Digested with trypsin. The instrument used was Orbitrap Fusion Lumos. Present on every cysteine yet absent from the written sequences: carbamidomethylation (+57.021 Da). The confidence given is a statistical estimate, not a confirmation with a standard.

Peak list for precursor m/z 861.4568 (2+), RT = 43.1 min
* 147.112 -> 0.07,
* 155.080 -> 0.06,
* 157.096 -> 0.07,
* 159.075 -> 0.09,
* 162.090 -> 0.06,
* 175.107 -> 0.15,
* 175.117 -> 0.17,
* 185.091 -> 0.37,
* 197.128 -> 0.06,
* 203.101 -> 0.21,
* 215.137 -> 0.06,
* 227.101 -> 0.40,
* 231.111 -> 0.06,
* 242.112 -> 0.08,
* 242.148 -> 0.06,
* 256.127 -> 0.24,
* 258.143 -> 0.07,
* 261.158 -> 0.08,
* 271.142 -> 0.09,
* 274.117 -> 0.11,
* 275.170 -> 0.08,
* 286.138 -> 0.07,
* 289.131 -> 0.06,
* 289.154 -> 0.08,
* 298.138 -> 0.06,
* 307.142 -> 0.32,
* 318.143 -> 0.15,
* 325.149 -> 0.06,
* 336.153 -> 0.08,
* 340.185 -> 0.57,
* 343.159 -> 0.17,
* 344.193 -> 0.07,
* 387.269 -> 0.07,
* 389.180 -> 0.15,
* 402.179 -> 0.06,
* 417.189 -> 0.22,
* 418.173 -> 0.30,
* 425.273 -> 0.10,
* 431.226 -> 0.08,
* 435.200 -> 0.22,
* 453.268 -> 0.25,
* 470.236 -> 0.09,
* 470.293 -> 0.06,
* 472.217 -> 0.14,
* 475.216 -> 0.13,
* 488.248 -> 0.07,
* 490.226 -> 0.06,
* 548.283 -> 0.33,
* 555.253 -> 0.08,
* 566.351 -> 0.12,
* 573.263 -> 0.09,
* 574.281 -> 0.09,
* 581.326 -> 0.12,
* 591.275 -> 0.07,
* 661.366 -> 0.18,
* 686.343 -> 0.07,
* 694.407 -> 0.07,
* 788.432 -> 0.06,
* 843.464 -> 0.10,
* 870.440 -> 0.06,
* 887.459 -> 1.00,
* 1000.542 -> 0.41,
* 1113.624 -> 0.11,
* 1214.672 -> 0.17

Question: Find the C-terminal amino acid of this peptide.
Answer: That is lysine (K).

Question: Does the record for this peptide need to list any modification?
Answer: The answer is no.

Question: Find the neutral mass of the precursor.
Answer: Multiplying (m/z − 1.00728) by 2 gives a neutral mass of 1720.899 Da.

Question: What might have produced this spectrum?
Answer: TTASFTILPEILQCK
Assignment confidence: 99%

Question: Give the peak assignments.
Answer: 147.112 y1; 159.075 AS internal; 175.107 a2; 185.091 b2-H2O; 197.128 TI-H2O internal; 203.101 b2; 215.137 TI internal; 227.101 PE internal; 242.148 LQ internal; 256.127 b3-H2O; 289.131 y2-H2O; 307.142 y2; 318.143 SFT-H2O internal; 336.153 SFT internal; 340.185 LPE internal; 343.159 b4-H2O; 402.179 LQC internal; 417.189 y3-H2O; 418.173 y3-NH3; 425.273 TILP internal; 435.200 y3; 453.268 ILPE internal; 490.226 b5-H2O; 548.283 y4; 581.326 PEILQ internal; 591.275 b6-H2O; 661.366 y5; 870.440 y7-NH3; 887.459 y7; 1000.542 y8; 1113.624 y9; 1214.672 y10

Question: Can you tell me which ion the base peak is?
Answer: m/z: 887.459 | Ion: y7 | Description: the last 7 residues (PEILQCK), charge 1+

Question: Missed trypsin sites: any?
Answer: Zero.